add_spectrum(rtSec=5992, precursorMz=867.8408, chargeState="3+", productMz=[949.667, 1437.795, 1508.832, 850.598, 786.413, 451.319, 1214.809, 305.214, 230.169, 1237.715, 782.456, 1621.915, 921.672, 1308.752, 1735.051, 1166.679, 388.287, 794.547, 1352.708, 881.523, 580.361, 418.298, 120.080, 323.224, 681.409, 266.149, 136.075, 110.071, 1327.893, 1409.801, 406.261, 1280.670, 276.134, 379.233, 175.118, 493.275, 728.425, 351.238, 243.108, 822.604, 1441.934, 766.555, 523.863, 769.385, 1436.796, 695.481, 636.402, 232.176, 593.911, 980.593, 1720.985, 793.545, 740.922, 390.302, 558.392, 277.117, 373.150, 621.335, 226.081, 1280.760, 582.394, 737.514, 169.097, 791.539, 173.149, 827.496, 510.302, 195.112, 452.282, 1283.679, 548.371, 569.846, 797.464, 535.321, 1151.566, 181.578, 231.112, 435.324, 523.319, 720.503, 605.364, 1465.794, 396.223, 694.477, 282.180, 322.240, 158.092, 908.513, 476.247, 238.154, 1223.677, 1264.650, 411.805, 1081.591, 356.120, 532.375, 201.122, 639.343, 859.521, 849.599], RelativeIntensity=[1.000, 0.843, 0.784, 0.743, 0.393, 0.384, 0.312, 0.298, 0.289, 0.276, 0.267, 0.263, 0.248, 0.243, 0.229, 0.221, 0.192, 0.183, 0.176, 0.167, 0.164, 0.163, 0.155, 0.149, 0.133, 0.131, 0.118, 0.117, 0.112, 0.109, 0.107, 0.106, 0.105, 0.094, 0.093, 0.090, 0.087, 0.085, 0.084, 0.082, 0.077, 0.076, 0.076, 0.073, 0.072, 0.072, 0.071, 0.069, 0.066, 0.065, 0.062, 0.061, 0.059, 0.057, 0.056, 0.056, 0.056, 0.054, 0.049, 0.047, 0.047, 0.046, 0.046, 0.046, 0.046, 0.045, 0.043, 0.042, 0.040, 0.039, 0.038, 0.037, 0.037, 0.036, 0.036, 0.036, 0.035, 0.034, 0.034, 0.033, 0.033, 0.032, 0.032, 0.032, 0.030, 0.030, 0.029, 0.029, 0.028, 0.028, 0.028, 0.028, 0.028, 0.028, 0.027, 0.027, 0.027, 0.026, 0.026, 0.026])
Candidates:
1) [+304.2071]-K[+304.2071]GWGEAAEALVVTTEK[+304.2071] | confident
PTMs: a TMTpro tag on the N-terminus, a TMTpro tag on K1 and a TMTpro tag on K16; Precursor error: +0.4 ppm; Explained intensity: 36%; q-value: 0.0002; From protein: Protein sidekick-2 (Sdk2, Q6V4S5); Residues: 1385-1400; Species: Mus musculus; Stretches of unproven order: G2-E5
Annotation: 305.214: whole tag, 373.150: internal WGE, 451.319: y1, 580.361: y2, 681.409: y3, 737.514: b1, 782.456: y4, 881.523: y5, 980.593: y6, 1166.679: b5, 1237.715: b6, 1280.760: a7, 1308.752: b7, 1409.801: a8, 1437.795: b8, 1508.832: b9, 1621.915: b10, 1720.985: b11

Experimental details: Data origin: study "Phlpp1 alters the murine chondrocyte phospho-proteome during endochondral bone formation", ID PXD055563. Organism: Mus musculus. Experimental condition: material: chondrocytes; extract: total protein (unenriched); fraction: 10. Protease: trypsin. Instrument for these spectra: Orbitrap Fusion Lumos.